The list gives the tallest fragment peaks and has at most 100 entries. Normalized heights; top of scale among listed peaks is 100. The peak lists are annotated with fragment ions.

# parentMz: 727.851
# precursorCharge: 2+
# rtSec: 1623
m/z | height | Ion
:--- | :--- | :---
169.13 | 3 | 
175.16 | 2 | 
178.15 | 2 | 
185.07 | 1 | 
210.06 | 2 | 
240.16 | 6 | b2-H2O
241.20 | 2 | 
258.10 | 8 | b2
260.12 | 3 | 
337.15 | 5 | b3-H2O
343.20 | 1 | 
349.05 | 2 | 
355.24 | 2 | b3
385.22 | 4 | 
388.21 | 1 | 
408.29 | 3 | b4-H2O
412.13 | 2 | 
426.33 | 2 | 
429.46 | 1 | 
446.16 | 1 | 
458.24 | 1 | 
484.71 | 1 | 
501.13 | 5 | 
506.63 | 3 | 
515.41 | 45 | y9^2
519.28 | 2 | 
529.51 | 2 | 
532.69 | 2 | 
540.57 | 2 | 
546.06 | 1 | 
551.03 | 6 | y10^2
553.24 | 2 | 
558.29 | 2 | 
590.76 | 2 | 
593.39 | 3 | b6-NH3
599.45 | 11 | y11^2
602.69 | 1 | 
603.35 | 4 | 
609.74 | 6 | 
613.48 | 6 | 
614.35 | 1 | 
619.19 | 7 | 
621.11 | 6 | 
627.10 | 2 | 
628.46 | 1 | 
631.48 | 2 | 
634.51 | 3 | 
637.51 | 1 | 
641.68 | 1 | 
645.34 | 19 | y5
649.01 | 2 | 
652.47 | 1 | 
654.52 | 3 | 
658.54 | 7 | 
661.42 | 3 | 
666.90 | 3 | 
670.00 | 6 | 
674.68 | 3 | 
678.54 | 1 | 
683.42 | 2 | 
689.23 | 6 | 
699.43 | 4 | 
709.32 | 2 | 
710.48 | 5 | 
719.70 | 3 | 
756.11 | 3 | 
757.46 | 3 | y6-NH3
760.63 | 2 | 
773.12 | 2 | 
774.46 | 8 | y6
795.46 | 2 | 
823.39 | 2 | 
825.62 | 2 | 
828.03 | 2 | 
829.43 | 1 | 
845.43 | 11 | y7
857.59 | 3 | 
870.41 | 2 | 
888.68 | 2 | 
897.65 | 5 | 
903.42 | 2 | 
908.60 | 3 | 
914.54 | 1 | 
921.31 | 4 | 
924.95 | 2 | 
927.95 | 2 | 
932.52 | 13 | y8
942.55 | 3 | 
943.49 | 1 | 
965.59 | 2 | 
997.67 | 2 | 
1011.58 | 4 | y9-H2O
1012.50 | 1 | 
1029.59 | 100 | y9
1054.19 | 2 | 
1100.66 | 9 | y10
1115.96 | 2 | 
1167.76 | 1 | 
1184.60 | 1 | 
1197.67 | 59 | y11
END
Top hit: EQPAPSAEPMIER
Posterior probability: 99%
Mods: none
Elemental formula: C61H99N17O22S
Backbone bonds with an ion: 7 of 12
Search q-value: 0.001
Precursor neutral mass: 1453.687 Da

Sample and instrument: Conditions of this sample: run type: fraction series; organism: Candidatus Nanohaloarchaeum antarcticus with Halorubrum lacusprofundi (enrichment co-culture); material: cells (whole cell protein extract); extract: SDS-PAGE gel slice, in-gel trypsin digest; fraction: gel slice 175-315 kDa. Enzymatic digestion was performed using trypsin. Data acquired on Orbitrap Fusion Lumos. Fragment tolerance: 0.5 m/z.